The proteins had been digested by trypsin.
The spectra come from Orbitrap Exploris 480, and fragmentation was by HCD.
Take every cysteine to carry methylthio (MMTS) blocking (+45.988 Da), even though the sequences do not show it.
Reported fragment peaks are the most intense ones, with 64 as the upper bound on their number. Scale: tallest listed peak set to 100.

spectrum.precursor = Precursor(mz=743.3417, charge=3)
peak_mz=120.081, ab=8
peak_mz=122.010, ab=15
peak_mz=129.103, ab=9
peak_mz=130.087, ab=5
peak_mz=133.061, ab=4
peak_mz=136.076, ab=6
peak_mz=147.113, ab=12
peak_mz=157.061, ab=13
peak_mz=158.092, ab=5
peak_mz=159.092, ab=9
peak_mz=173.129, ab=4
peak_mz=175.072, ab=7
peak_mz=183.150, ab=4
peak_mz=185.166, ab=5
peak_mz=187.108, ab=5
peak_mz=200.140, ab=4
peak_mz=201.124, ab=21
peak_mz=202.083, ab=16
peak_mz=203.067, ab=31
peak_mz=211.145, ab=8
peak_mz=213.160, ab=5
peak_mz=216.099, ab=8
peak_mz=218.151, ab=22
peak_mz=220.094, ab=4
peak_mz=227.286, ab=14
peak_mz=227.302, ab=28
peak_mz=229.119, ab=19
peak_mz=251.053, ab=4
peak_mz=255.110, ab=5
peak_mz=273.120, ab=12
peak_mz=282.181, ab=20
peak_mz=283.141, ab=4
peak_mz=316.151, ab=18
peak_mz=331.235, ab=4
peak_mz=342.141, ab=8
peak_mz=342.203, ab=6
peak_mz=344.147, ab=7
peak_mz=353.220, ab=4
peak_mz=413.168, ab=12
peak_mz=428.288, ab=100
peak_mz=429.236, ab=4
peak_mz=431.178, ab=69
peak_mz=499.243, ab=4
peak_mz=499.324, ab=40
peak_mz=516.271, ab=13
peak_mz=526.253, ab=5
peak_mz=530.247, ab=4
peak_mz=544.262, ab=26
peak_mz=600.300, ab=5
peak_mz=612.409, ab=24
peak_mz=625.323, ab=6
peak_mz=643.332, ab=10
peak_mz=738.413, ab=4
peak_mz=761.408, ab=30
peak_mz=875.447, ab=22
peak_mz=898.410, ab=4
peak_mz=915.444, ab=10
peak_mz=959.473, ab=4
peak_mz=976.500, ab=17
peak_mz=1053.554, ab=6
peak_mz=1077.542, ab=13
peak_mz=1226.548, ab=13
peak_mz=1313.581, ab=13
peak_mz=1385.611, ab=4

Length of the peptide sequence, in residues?
Residue count: 21.

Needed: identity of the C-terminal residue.
Lysine, K.

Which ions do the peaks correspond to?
{"y1 +K": 147.113, "y2 +A": 218.151, "y3 +L": 331.235, "y4 +P": 428.288, "y5 +A": 499.324, "y6 +L": 612.409, "y7 +C": 761.408, "y8 +N": 875.447, "y9 +T": 976.500, "y10 +T": 1077.542, "y11 +C": 1226.548, "y12 +S": 1313.581, "b2 +SD": 203.067, "b3 +L": 316.151, "b4 +D": 431.178, "b5 +I": 544.262, "b6 +V": 643.332, "b9 +SNA": 915.444, "y1-H2O": 129.103, "y1-NH3": 130.087, "y2-H2O": 200.140, "y2-NH3": 201.124, "y9-NH3": 959.473, "b4-H2O": 413.168, "b5-H2O": 526.253, "b6-H2O": 625.323, "b9-NH3": 898.410, "a2": 175.072, "a5": 516.271, "internal-PL-CO": 183.150, "internal-IV-CO": 185.166, "internal-VS": 187.108, "internal-SN": 202.083, "internal-PL": 211.145, "internal-IV": 213.160, "internal-TN": 216.099, "internal-DL": 229.119, "internal-CT": 251.053, "internal-SNA-H2O": 255.110, "internal-SNA": 273.120, "internal-LAP": 282.181, "internal-LDI": 342.203, "internal-DLD": 344.147, "internal-APLA": 353.220}

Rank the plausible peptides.
#1 SDLDIVSNASCTTNCLAPLAK [confident]

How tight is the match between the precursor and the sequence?
The error is +1.8 ppm, given a calculated m/z of 743.3404.

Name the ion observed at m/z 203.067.
Peak m/z 203.067 -> b2: the first 2 residues (SD), charge 1+.

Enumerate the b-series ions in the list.
b2, b3, b4, b5, b6 and b9.